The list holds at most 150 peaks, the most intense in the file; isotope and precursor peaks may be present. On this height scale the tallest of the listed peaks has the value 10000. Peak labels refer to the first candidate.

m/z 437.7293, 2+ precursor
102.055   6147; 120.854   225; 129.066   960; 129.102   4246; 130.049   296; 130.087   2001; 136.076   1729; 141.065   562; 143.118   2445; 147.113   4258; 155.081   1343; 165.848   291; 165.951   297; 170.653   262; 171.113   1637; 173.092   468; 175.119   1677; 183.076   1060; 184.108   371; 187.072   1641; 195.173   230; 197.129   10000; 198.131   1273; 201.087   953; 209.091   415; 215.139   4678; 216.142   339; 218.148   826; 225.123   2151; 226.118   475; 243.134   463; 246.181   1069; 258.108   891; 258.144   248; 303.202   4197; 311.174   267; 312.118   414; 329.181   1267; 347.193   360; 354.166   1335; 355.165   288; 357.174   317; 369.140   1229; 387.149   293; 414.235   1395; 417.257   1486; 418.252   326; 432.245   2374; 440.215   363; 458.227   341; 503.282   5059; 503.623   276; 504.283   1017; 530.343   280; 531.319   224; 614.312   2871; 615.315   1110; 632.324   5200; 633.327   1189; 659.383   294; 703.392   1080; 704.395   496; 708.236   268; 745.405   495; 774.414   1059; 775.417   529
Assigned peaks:
147.113 → y1+ +K
246.181 → y2+ +V
303.202 → y3+ +G
432.245 → y4+ +E
503.282 → y5+ +A
632.324 → y6+ +E
745.405 → y7+ +L
243.134 → b2+ +EL
129.102 → y1-H2O+
130.087 → y1-NH3+
414.235 → y4-H2O+
614.312 → y6-H2O+
225.123 → b2-H2O+
354.166 → b3-H2O+
102.055 → a1+
215.139 → a2+
173.092 → int EA-CO
183.076 → int EA-H2O
187.072 → int EG
201.087 → int EA
258.108 → int AEG
357.174 → int AEGV
387.149 → int EAEG
216.142 → a2+ isotope
504.283 → y5+ isotope
615.315 → y6-H2O+ isotope
633.327 → y6+ isotope
Best hit: ELEAEGVK [very strong]
Modified residues: none
Molecular formula: C37H63N9O15
Calculated monoisotopic mass: 873.4444 Da
Intensity explained: 61%
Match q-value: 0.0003
Neutral mass: 873.444 Da
Order not shown by the fragments: none
Apparently also in the isolation window: NKYEDEINKR (3+), giving y1+ 175.119, y3+ 417.257, y4+ 530.343, y5+ 659.383, y6+ 774.414

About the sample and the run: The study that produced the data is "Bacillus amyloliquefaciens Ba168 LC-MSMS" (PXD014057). Source organism: Bacillus amyloliquefaciens. The sample: strain: Ba168 (CGMCC 6462); material: culture supernatant proteins; medium: inorganic nitrogen medium (glucose, ammonium sulfate); time: 72 h; extract: ammonium sulfate precipitate, tryptic digest. Digestion: trypsin. Measured on Q Exactive.